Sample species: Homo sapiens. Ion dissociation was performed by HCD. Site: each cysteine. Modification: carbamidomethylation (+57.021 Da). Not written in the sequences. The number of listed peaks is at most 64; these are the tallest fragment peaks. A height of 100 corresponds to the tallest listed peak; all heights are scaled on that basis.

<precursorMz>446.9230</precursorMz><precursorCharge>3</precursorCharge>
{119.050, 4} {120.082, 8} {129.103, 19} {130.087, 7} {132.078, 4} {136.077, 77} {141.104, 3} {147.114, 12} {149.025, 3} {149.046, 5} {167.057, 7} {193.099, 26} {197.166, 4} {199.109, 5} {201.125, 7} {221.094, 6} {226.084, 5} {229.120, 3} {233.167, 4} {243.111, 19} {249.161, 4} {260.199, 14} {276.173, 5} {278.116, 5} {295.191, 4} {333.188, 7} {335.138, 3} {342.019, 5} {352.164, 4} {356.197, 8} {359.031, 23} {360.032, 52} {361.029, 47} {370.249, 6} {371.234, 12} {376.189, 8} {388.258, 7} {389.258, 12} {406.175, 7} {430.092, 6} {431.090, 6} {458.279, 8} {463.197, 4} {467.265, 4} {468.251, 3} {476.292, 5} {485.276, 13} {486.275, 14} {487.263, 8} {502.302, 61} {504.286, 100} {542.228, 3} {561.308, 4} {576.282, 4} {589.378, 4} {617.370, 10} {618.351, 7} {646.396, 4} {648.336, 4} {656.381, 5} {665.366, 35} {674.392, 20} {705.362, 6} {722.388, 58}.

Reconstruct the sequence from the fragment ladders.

The precursor has m/z 446.9230 and charge 3+, which gives a neutral mass of 1337.747 Da.

The y-ion series, read from the C-terminus, with a start of 19.018 (water plus a proton):
y1 147.114: +128.096 = K
y2 260.199: +113.085 = L/I
y3 388.258: +128.059 = Q
y4 502.302: +114.044 = N
y5 665.366: +163.064 = Y
y6 722.388: +57.022 = G
From the last y ion to the intact peptide (MH+): 616.37 = unidentified residues

b series, N-terminal end first, starting from the mass of a proton (1.007):
b2 276.173: +275.166 = a gap that may be F + K (this step gives no order)
b3 389.258: +113.085 = L/I
b4 504.286: +115.028 = D
b5 617.370: +113.084 = L/I
b6 674.392: +57.022 = G

Putting the steps together: [275.166]LDLGYNQLK. This is not a full sequence. L = Leu or Ile.

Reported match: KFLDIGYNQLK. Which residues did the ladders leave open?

- KF: calculated 275.163, observed 275.166
Total: 1337.734 Da calculated, 1337.747 Da from the precursor.

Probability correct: 0.99
Interpreted peaks: 504.29 (b4), 136.08 (Y immonium), 502.30 (y4), 722.39 (y6), 665.37 (y5), 193.10 (int GY-CO), 674.39 (b6), 243.11 (int NQ), 129.10 (y1-H2O), 486.28 (b4-H2O), 260.20 (y2), 485.28 (y4-NH3), 371.23 (y3-NH3), 389.26 (b3), 147.11 (y1), 617.37 (b5), 376.19 (int FLD), 356.20 (int NQL), 487.26 (b4-NH3), 120.08 (F immonium), 406.18 (int YNQ), 333.19 (y5²⁺), 201.13 (int LD-CO), 388.26 (y3), 130.09 (y1-NH3), 370.25 (y3-H2O), 221.09 (int GY), 705.36 (y6-NH3), 656.38 (b6-H2O), 278.12 (int YN), 276.17 (b2), 476.29 (a4), 463.20 (int GYNQ), 648.34 (y5-NH3), 646.40 (a6), 589.38 (a5), 335.14 (int GYN), 229.12 (int LD)